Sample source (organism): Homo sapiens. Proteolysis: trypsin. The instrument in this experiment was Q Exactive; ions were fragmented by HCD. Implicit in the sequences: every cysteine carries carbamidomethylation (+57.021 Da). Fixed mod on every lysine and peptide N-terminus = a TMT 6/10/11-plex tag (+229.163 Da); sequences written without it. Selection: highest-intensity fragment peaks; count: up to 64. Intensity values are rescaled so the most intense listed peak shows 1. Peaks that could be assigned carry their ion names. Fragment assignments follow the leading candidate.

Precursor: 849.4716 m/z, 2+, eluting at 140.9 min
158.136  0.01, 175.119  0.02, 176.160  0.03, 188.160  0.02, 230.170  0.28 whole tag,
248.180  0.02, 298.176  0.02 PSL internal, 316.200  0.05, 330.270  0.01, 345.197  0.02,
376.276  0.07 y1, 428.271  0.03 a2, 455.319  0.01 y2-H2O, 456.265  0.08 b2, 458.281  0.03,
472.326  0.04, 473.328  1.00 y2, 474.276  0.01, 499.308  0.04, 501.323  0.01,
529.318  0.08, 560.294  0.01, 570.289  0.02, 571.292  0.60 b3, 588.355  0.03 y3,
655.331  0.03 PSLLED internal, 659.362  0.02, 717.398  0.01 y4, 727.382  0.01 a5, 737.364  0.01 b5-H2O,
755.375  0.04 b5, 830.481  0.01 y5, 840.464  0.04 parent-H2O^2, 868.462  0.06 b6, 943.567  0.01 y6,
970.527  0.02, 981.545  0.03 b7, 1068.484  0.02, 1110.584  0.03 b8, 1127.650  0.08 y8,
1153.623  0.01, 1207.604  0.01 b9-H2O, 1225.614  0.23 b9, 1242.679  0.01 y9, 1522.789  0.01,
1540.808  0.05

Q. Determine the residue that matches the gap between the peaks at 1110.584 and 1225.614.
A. The spacing comes out at 115.030. That corresponds to aspartate (D), residue mass 115.027.

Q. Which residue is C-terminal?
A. K, lysine.

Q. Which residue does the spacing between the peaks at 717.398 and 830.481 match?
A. The distance between the peaks is 113.083, which fits the residue mass of leucine or isoleucine (L/I), 113.084.

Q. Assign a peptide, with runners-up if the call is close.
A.
- PEDPSLLEDPK (0.99)